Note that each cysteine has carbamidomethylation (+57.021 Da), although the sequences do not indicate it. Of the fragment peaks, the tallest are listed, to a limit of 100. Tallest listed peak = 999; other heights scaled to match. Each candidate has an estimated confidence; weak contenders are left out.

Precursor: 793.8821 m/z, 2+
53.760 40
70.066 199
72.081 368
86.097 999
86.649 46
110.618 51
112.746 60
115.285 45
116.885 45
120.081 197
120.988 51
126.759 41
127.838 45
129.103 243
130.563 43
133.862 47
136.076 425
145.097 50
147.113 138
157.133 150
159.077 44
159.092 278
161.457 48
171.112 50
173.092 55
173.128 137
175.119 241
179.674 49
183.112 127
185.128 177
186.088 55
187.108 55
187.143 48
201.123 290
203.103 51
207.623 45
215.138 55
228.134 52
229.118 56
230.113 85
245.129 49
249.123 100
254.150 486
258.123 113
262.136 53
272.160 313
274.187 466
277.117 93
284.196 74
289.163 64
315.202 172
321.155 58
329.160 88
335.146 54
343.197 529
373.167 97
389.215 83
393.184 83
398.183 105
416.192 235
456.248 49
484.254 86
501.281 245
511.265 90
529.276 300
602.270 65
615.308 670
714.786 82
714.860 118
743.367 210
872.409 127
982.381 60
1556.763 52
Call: LSAAWWEQPEDVR
Conf.: very high, 99%
Could also be: -
PTMs: none | Molecular formula: C72H103N19O22 | Monoisotopic mass: 1585.7525 Da | Intensity explained: 65% | Bond coverage: 10 of 12 | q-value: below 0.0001 | Source protein: Aminopeptidase 2 (CNAG_04009, J9VLP9) | Residues: 759-771
Identified fragments:
y(1)+ 175.119
y(2)+ 274.187
y(3)+ 389.215
y(5)+ 615.308
y(6)+ 743.367
y(7)+ 872.409
b(2)+ 201.123
b(3)+ 272.160
b(4)+ 343.197
b(5)+ 529.276
b(2)-H2O+ 183.112
b(3)-H2O+ 254.150
b(5)-H2O+ 511.265
a(2)+ 173.128
a(4)+ 315.202
a(5)+ 501.281
internal SA 159.077
internal SAA 230.113
internal AW 258.123
internal AAW 329.160
internal WW 373.167
internal SAAW 416.192
P immonium 70.066
V immonium 72.081
L/I immonium 86.097
W immonium 159.092

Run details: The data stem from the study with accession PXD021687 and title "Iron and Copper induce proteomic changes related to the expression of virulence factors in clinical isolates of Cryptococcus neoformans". Organism: Cryptococcus neoformans VNI. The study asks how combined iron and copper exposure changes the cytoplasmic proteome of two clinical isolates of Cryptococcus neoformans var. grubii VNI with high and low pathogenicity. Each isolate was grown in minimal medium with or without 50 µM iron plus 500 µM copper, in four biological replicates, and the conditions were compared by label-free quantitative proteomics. Recorded for this sample: strain: clinical isolate 2807 (VNI); material: cytoplasmic protein extract of yeast cells; medium: minimal medium. Digestion: trypsin. The peptides were measured on Q Exactive HF.